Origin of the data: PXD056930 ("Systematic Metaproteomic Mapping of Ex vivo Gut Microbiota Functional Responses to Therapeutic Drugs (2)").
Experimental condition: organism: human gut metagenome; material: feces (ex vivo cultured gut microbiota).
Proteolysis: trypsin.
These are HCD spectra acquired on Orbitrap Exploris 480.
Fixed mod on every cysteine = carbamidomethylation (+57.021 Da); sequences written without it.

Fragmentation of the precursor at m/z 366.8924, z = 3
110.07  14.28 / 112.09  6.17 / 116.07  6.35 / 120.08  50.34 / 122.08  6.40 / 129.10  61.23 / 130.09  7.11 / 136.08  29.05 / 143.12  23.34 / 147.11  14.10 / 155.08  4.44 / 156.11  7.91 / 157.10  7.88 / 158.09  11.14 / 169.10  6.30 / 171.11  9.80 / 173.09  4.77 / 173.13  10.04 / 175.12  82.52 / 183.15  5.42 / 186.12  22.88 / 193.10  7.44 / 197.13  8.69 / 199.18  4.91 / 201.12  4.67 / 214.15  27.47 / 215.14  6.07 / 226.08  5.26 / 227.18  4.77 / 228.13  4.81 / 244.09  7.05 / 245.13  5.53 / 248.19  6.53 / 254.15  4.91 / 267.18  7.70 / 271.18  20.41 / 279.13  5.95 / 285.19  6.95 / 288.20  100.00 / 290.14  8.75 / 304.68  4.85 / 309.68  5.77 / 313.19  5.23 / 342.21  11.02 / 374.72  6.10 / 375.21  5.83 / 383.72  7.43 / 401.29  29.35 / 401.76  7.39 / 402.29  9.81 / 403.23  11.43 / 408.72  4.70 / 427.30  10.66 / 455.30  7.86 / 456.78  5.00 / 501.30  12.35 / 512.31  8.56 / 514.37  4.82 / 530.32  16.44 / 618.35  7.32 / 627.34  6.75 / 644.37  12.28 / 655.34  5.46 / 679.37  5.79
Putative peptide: GKVGINELLR
Certainty: 0.99
Theoretical neutral mass: 1097.6557 Da
Labelled peaks:
- imm. R-NH3, 112.09
- int. VG-CO, 129.10
- int. GI-CO, 143.12
- int. VG, 157.10
- y_1-NH3, 158.09
- b_2-NH3, 169.10
- int. GI, 171.11
- y_1, 175.12
- b_2, 186.12
- int. LL-CO, 199.18
- int. NE-H2O, 226.08
- int. LL, 227.18
- int. IN, 228.13
- int. NE, 244.09
- b_3-H2O, 267.18
- y_2-NH3, 271.18
- b_3, 285.19
- y_2, 288.20
- b_4, 342.21
- b_5, 455.30
- y_4-H2O, 512.31
- y_4, 530.32
- y_5-NH3, 627.34
- y_5, 644.37